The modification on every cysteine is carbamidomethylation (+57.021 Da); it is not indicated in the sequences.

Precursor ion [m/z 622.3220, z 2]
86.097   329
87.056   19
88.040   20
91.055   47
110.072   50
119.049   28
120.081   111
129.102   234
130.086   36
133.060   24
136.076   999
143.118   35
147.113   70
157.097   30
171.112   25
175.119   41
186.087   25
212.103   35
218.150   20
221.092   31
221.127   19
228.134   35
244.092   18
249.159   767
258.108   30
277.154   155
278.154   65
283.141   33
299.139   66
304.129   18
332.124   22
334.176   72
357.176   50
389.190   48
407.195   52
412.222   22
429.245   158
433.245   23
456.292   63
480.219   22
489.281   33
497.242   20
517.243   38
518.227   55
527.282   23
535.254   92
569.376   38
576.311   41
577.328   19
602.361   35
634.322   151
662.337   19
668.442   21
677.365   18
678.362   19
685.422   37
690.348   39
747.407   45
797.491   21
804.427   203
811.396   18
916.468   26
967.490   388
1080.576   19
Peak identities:
136.076	imm(Y)
249.159	a2
967.490	y8
86.097	imm(L/I)
129.102	y1-18
804.427	y7
277.154	b2
634.322	y5
535.254	y4
334.176	int IYG
147.113	y1
278.154	y2
518.227	y4-17
407.195	y3
357.176	int VQE
747.407	y6
517.243	y4-18
130.086	y1-17
143.118	int GI-28
228.134	int VQ
221.092	int YG
258.108	int QE
171.112	int GI
433.245	int YGIV
412.222	a3
497.242	b4
1080.576	y9
Ranked matches:
1) YIYGIVQEMK [99%]
PTMs: none
Precursor error: -1.9 ppm
Intensity explained: 75%
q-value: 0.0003
Source protein: Galactokinase (galK, D8DYQ9)
Location: 91-100
Species: Segatella baroniae

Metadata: The biological source of the sample is Segatella baroniae B14. Sample details: strain: B14; material: cells; medium: M2-B. Protease for the digest: trypsin. Spectra were recorded on Q Exactive HF using HCD fragmentation.